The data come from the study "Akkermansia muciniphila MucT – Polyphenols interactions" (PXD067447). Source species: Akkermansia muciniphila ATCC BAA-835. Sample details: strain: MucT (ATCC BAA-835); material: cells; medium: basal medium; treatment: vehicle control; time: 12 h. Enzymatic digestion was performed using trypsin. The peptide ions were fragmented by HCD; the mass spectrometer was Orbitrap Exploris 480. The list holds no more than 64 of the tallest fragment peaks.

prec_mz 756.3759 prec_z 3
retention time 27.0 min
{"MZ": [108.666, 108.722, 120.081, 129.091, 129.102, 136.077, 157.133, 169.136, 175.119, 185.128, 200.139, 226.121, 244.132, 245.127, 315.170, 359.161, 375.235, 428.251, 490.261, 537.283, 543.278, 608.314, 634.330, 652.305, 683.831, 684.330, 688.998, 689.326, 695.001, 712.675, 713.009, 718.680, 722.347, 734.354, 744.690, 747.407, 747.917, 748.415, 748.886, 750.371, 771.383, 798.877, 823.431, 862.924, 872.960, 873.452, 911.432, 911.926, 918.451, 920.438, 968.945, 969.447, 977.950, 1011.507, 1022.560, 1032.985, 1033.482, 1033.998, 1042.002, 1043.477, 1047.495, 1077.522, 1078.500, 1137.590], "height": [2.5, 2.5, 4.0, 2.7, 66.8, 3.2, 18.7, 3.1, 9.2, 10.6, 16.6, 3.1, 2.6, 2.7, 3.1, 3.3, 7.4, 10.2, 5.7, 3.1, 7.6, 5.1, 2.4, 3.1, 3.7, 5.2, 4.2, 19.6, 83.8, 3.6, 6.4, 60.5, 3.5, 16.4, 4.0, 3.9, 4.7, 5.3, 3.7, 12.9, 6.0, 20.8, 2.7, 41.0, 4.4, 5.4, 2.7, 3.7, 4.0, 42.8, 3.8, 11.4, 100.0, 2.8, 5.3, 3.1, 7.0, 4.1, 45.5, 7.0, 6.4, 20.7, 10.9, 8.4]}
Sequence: LAKDDKETYREFYAQFSR 99%
PTMs: none
Monoisotopic mass: 2266.1018 Da
Precursor error: +1.8 ppm
Intensity explained: 73%
Protein: Chaperone protein HtpG (htpG, B2UP42)
Taxon: Akkermansia muciniphila
Order taken from the database: Y9-R10, Q15-S17
Ions assigned: 120.08 (immonium F) | 136.08 (immonium Y) | 157.13 (a2) | 175.12 (y1) | 185.13 (b2) | 200.14 (int. AK) | 245.13 (y2-NH3) | 428.25 (b4) | 537.28 (y4) | 543.28 (b5) | 608.31 (y5) | 652.31 (y15+++) | 683.83 (y10++) | 684.33 (y10++ isotope) | 695.00 (y16+++) | 718.68 (y17+++) | 734.35 (y11++) | 750.37 (precursor-H2O+++) | 771.38 (y6) | 798.88 (y12++) | 862.92 (y13++) | 911.43 (y14-H2O++) | 911.93 (y14-NH3++) | 918.45 (y7) | 920.44 (y14++) | 968.95 (y15-H2O++) | 969.45 (y15-NH3++) | 977.95 (y15++) | 1032.99 (y16-H2O++) | 1033.48 (y16-NH3++) | 1042.00 (y16++) | 1047.50 (y8) | 1077.52 (y17++)